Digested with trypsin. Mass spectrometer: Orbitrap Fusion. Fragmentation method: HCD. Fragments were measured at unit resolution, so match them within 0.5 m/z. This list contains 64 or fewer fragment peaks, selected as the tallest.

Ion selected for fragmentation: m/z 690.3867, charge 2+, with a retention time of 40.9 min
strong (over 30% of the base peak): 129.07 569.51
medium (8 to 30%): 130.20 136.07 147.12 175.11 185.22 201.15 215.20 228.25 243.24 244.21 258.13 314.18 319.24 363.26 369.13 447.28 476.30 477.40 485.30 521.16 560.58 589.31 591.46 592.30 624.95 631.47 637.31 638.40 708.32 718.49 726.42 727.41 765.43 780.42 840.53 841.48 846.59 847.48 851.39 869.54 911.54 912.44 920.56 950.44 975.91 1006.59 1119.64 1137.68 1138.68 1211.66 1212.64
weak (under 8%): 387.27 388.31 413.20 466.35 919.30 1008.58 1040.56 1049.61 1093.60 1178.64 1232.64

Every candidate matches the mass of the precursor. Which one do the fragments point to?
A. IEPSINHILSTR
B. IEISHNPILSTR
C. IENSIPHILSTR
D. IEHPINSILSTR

A, namely IEPSINHILSTR. Compare the matched b and y ions: 12 for A, 7 for B, 8 for C and 8 for D.

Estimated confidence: 99%
Fragment annotation: 175.11 = y1, 363.26 = y3, 476.30 = y4, 589.31 = y5, 726.42 = y6, 840.53 = y7, 1040.56 = y9, 1137.68 = y10, 569.51 = y10²⁺, 243.24 = b2, 1119.64 = y10-H2O, 637.31 = b6-NH3, 387.27 = b7-H2O²⁺, 215.20 = a2, 638.40 = b6-NH3 M+1, 1138.68 = y10 M+1